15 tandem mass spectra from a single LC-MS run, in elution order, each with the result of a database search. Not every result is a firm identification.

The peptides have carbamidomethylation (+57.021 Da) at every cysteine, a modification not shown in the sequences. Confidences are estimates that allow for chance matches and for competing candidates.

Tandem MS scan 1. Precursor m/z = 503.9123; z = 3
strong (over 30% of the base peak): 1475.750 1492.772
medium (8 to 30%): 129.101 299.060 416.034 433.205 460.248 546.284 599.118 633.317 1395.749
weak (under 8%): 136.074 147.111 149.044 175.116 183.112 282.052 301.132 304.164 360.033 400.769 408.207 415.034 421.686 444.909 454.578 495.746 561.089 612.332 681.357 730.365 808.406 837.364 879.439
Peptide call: LKENTSGM[Oxidation]SLEER
Reliability: 0.99
Explained intensity: 19%
Neutral mass: 1508.715 Da
Matched peaks:
mz,ion
175.12,y(1)
304.16,y(2)
433.21,y(3)
546.28,y(4)
633.32,y(5)
730.37,b(7)
837.36,y(7)

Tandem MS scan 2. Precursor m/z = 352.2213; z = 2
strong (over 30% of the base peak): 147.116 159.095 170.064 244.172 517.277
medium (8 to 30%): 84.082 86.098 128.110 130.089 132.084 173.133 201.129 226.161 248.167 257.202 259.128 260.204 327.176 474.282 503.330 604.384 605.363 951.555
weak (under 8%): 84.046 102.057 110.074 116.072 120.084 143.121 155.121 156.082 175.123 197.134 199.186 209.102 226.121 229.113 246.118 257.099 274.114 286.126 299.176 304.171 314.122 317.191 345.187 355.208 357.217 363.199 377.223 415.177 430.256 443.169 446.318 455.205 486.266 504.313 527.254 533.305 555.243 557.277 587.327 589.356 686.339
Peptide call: unknown
Neutral mass: 702.428 Da

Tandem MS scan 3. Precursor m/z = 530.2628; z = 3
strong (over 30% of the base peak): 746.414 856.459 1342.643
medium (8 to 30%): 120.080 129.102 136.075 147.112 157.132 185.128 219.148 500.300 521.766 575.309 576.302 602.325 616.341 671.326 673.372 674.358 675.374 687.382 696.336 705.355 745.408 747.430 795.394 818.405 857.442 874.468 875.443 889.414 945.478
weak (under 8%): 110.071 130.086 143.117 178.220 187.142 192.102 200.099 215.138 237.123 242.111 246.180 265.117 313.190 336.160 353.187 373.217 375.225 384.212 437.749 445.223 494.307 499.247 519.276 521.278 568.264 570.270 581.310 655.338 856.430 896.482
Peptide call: FVHDKQEWDSAVK
Reliability: 0.60
Neutral mass: 1587.767 Da
Matched peaks:
mz,ion
110.07,Imm-H
120.08,Imm-F
129.10,y(1)-H2O
130.09,y(1)-NH3
147.11,y(1)
219.15,a(2)
246.18,y(2)
353.19,y(6)^2
519.28,y(5)
705.36,y(6)
1342.64,y(11)

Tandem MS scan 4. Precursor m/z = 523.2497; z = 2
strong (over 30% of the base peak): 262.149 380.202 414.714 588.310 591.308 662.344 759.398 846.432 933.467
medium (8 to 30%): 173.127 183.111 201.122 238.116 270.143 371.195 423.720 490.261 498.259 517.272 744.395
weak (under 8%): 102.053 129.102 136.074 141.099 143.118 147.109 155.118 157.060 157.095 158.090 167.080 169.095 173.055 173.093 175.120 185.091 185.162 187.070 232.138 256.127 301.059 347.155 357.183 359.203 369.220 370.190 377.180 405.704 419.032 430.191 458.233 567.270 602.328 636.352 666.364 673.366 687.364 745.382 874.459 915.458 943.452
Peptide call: GDEGVAGLDGR
Reliability: 0.70
Neutral mass: 1044.485 Da
Matched peaks:
mz,ion
158.09,y(1)-NH3
173.06,b(2)
175.12,y(1)
232.14,y(2)
517.27,y(5)
588.31,y(6)
744.40,y(8)

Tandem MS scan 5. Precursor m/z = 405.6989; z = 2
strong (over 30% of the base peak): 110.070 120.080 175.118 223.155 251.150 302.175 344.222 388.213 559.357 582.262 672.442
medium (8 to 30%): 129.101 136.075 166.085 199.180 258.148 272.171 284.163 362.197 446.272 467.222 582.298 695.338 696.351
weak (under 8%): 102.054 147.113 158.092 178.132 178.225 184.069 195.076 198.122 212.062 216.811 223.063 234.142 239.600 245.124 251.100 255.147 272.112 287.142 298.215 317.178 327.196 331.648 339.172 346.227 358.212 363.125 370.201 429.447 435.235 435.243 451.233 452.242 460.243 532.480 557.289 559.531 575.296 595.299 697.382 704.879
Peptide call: not identified
Neutral mass: 809.383 Da

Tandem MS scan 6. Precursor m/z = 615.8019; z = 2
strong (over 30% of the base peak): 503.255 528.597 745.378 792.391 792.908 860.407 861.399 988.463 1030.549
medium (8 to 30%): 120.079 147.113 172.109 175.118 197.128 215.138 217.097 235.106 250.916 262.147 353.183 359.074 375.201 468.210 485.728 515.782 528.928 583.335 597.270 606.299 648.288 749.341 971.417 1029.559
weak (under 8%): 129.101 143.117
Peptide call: ELQDEIQEAR
Reliability: 0.95
Explained intensity: 39%
Neutral mass: 1229.589 Da
Matched peaks:
mz,ion
175.12,y(1)
215.14,a(2)
353.18,b(3)-H2O
375.20,y(3)
468.21,b(4)-H2O
485.73,y(8)-H2O^2
503.26,y(4)
745.38,y(6)
860.41,y(7)
988.46,y(8)

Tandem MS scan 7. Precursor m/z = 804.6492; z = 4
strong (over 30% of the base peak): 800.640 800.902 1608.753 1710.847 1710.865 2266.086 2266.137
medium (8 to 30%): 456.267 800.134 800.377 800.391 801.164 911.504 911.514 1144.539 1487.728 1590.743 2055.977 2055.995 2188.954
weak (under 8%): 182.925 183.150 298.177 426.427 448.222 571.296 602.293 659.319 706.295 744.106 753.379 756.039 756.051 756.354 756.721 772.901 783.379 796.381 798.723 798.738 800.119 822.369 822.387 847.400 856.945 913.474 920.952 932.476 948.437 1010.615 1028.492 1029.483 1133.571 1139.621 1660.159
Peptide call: QNHVDEVKPISEEPGNSSEEVPKAEEPLK
Reliability: 0.60
Neutral mass: 3214.568 Da
Matched peaks:
mz,ion
298.18,internal PIS
456.27,y(8)^2
753.38,b(13)^2
756.04,y(21)^3
798.74,y(22)^3
800.13,precursor-H2O^4
800.39,precursor-NH3^4
800.64,precursor-NH3^4 iso1
822.37,b(7)
911.51,y(8)
932.48,b(8)-H2O
1028.49,y(19)^2
1133.57,y(21)^2
1139.62,y(10)
1144.54,b(21)-NH3^2
1487.73,b(13)-H2O
1710.85,y(16)
2055.98,y(19)
2188.95,b(20)-NH3
2266.09,y(21)

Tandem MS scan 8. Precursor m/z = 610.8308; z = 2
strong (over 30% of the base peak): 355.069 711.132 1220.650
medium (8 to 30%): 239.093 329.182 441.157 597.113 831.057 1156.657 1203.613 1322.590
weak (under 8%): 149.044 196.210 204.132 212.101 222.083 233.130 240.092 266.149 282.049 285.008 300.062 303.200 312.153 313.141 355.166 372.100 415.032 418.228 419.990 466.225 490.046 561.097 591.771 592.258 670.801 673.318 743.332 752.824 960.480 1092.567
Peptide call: KM[Oxidation]DSILVDVGK
Reliability: 0.45
Neutral mass: 1219.647 Da
Matched peaks:
mz,ion
204.13,y(2)
303.20,y(3)
418.23,y(4)
1092.57,y(10)
1220.65,precursor

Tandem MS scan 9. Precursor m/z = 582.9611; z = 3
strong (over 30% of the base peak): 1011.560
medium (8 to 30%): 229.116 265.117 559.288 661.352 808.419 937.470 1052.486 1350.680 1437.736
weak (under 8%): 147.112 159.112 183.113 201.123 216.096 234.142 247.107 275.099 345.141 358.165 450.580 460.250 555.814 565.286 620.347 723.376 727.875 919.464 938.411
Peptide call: EYSQEVPQVKPWEK
Reliability: 0.90
Explained intensity: 65%
Taxon: Drosophila melanogaster
Neutral mass: 1745.861 Da
Matched peaks:
mz,ion
147.11,y(1)
201.12,internal EV-CO
216.10,internal SQ
229.12,internal EV
265.12,a(2)
275.10,b(2)-H2O
345.14,internal SQE
555.81,y(9)^2
559.29,y(4)
620.35,y(10)^2
727.88,y(12)^2
1011.56,y(8)
1350.68,y(11)-NH3
1437.74,y(12)-NH3

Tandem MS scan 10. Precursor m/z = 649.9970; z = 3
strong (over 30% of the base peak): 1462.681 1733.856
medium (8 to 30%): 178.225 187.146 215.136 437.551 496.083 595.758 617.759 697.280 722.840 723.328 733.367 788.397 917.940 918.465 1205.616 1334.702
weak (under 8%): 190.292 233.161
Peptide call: LTSALQESTANVDEWKR
Reliability: 0.90
Explained intensity: 67%
Neutral mass: 1946.969 Da
Matched peaks:
mz,ion
187.15,a(2)
215.14,b(2)
722.84,y(12)-H2O^2
723.33,y(12)-NH3^2
733.37,y(5)
788.40,y(13)^2
917.94,y(16)^2
1462.68,y(12)
1733.86,y(15)

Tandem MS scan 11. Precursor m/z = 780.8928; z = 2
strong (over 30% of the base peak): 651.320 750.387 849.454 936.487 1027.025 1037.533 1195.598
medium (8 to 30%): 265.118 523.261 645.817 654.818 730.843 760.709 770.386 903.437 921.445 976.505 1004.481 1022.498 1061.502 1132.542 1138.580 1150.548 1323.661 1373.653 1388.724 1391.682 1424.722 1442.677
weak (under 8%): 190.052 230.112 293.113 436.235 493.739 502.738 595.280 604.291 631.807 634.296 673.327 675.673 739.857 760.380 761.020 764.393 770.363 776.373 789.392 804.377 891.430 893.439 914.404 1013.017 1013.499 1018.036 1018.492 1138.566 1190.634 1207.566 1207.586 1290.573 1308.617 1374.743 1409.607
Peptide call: no confident match
Neutral mass: 1559.771 Da

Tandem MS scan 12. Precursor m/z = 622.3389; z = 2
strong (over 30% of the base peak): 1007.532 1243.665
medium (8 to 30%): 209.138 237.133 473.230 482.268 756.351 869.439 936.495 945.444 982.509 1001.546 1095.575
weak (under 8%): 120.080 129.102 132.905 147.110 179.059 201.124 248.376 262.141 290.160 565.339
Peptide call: HVATFEALIDK
Reliability: 0.90
Explained intensity: 77%
Taxon: Drosophila melanogaster
Neutral mass: 1242.663 Da
Matched peaks:
mz,ion
120.08,Imm-F
129.10,y(1)-H2O
147.11,y(1)
209.14,a(2)
237.13,b(2)
262.14,y(2)
290.16,b(3)-H2O
756.35,b(7)
869.44,b(8)
936.50,y(8)
982.51,b(9)
1007.53,y(9)
1243.67,precursor

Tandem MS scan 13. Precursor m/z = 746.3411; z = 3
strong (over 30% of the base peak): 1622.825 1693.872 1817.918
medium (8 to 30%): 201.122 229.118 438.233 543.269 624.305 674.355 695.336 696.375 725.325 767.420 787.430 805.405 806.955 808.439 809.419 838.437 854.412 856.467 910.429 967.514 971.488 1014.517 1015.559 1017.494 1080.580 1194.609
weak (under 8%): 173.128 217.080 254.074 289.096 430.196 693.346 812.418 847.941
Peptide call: no peptide assigned
Neutral mass: 2236.001 Da

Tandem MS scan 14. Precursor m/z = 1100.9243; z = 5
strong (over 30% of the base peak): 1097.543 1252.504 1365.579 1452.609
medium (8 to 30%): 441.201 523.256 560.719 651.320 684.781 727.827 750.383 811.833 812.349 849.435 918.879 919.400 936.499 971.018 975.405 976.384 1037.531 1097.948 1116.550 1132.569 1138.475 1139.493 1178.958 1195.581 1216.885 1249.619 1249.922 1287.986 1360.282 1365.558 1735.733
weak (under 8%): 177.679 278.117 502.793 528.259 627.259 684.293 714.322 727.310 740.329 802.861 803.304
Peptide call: no confident match
Neutral mass: 5499.585 Da

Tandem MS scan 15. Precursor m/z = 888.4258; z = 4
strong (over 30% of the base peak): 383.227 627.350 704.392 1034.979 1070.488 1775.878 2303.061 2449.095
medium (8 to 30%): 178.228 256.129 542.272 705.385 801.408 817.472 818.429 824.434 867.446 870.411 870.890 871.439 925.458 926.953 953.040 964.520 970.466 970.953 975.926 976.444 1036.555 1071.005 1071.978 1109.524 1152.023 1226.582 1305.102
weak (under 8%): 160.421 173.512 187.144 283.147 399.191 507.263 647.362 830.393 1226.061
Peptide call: SSVSAQAAVAASAFYAESLNRDDCDFIGSNVSLK
Reliability: 0.90
Explained intensity: 38%
Neutral mass: 3549.674 Da
Matched peaks:
mz,ion
256.13,b(3)-H2O
647.36,y(6)
704.39,y(7)
801.41,b(9)
817.47,y(8)
870.41,y(15)^2
925.46,b(11)-H2O
926.95,y(16)^2
970.47,y(17)^2
1034.98,y(18)^2
1070.49,y(19)^2
1152.02,y(20)^2
2303.06,y(20)

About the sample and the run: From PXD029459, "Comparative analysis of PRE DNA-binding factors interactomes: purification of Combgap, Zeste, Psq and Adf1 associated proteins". Sample origin: Drosophila melanogaster. Affinity purification coupled to mass spectrometry was used to identify proteins associated with four Polycomb Response Element DNA-binding factors (Combgap, Psq, Zeste and Adf1) in Drosophila. Nuclear extracts from S2 cells were immunoprecipitated with polyclonal antibodies against each factor or with non-immune rabbit IgG as a control, each in triplicate. Experimental condition: strain: S2 cells; material: nuclear extract; extract: immunoprecipitation eluate. Proteolysis was carried out with trypsin. Run on Orbitrap Fusion Lumos.